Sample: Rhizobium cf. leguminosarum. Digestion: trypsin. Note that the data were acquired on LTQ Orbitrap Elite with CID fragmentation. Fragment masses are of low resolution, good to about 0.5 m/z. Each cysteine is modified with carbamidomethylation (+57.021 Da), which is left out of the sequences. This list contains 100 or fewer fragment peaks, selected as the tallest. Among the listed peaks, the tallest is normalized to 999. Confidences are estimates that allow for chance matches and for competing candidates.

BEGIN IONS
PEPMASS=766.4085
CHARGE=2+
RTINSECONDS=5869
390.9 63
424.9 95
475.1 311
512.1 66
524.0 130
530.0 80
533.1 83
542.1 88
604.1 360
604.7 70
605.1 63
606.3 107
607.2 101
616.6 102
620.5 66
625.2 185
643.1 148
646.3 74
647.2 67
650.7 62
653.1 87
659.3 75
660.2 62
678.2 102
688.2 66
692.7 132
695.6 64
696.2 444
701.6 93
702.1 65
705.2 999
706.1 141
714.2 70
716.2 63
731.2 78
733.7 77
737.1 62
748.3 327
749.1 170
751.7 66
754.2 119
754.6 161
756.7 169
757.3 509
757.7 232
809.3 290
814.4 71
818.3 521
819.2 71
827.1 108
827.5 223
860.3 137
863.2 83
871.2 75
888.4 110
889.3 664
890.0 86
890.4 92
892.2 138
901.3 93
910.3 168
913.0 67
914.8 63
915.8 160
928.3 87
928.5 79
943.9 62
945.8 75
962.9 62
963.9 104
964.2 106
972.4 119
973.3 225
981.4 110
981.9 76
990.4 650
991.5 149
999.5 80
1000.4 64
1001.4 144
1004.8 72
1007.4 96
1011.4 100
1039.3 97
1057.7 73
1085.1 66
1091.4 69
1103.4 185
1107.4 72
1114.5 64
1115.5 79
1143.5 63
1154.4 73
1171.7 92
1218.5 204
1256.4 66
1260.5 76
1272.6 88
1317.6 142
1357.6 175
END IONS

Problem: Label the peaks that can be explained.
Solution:
  475.1 y3 +NWR
  604.1 y4 +E
  705.2 y5 +T
  818.3 y6 +L
  889.3 y7 +A
  990.4 y8 +T
  1103.4 y9 +L
  1218.5 y10 +D
  1317.6 y11 +V
  659.3 y11²⁺
  542.1 b5
  643.1 b6 +T
  714.2 b7 +A
  827.5 b8 +L
  928.3 b9 +T
  1357.6 b12 +ENW
  688.2 y5-NH3
  972.4 y8-H2O
  973.3 y8-NH3
  625.2 b6-H2O
  696.2 b7-H2O
  809.3 b8-H2O
  1154.4 b11-NH3
  1143.5 a11
  757.3 precursor-H2O²⁺
  706.1 y5+i
  819.2 y6+i
  991.5 y8+i

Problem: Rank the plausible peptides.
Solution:
#1 LTVDLTALTENWR | very strong